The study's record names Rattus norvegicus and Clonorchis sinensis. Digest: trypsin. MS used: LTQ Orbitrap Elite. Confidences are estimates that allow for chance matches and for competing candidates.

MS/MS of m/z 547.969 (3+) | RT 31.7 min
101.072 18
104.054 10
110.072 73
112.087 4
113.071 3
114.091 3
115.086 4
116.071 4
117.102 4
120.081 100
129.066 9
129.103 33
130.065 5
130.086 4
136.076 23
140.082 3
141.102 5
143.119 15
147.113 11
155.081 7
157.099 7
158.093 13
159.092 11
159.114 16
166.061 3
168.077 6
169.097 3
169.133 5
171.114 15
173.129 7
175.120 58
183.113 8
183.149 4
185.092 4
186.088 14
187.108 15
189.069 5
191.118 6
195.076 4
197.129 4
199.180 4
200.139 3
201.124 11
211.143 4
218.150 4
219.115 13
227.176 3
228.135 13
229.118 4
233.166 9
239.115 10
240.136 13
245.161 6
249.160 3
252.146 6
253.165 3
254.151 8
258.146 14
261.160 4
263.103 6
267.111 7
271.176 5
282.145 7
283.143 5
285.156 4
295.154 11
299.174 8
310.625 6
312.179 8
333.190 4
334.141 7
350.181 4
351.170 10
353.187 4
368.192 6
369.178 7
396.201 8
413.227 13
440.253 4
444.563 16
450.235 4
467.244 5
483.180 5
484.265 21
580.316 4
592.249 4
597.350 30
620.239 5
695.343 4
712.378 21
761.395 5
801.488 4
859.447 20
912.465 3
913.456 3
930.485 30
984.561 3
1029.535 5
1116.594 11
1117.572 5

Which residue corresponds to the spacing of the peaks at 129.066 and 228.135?
The gap amounts to 99.069; the matching residue is valine (V) at residue mass 99.068.

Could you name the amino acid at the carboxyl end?
Arginine, R.

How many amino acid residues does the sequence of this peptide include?
16 residues long.

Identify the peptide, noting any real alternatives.
AGVQGLSVAFDLATHR
Match confidence: 99%

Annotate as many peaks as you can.
120.081 Imm-F
110.072 Imm-H
175.120 y1
129.103 int(GV-CO)
597.350 y5
930.485 y8
484.265 y4
712.378 y6
859.447 y7
101.072 a2
159.114 int(SV-CO)
143.119 int(GL-CO)
187.108 int(SV)
171.114 int(GL)
186.088 int(QG)
258.146 int(GLS)
240.136 int(GLS-H2O)
228.135 b3
219.115 int(AF)
158.093 y1-NH3
413.227 y3
295.154 y2-NH3
1116.594 y10
201.124 int(LS)
239.115 int(TH)
129.066 b2
299.174 y5^2
312.179 y2
183.113 int(LS-H2O)
396.201 y3-NH3
157.099 int(GV)
334.141 int(AFD)
173.129 int(LS-CO)
263.103 int(FD)
191.118 int(AF-CO)
467.244 y4-NH3
285.156 int(GVQ)
695.343 y6-NH3
112.087 Imm-R-NH3
580.316 y5-NH3
229.118 int(DL)
200.139 a3
913.456 y8-NH3
912.465 y8-H2O
169.097 int(SV-H2O)

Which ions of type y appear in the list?
y1, y2, y3, y4, y5, y6, y7, y8 and y10.